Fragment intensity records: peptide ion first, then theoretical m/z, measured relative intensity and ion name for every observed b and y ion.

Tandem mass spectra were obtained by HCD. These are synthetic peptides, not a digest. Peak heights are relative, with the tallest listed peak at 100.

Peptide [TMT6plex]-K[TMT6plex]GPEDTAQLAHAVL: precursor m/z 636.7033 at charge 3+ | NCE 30
<pre>
435.776 | 2% b4²⁺
439.266 | 7% y4
493.290 | 11% b5²⁺
543.813 | 2% b6²⁺
579.332 | 6% b7²⁺
643.361 | 39% b8²⁺
699.903 | 37% b9²⁺
735.422 | 100% b10²⁺
803.951 | 2% b11²⁺
</pre>

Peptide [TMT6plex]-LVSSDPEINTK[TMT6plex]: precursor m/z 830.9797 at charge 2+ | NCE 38
<pre>
343.254 | 75% b1
376.276 | 44% y1
442.323 | 40% b2
477.323 | 21% y2
529.355 | 18% b3
591.366 | 34% y3
616.387 | 10% b4
704.450 | 18% y4
731.414 | 100% b5
930.546 | 85% y6
957.509 | 18% b7
1045.573 | 4% y7
1070.593 | 7% b8
1219.637 | 6% y9
1318.705 | 7% y10
</pre>

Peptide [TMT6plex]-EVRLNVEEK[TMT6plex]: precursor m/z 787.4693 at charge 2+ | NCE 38
<pre>
359.213 | 14% b1
376.276 | 39% y1
458.281 | 7% b2
505.318 | 21% y2
535.314 | 4% b7²⁺
558.832 | 4% y7²⁺
599.835 | 7% b8²⁺
608.367 | 100% y8²⁺
614.382 | 13% b3
634.361 | 13% y3
727.466 | 2% b4
733.429 | 7% y4
841.509 | 5% b5
847.472 | 11% y5
940.578 | 2% b6
960.556 | 16% y6
1069.620 | 14% b7
1198.663 | 14% b8
1215.726 | 6% y8
</pre>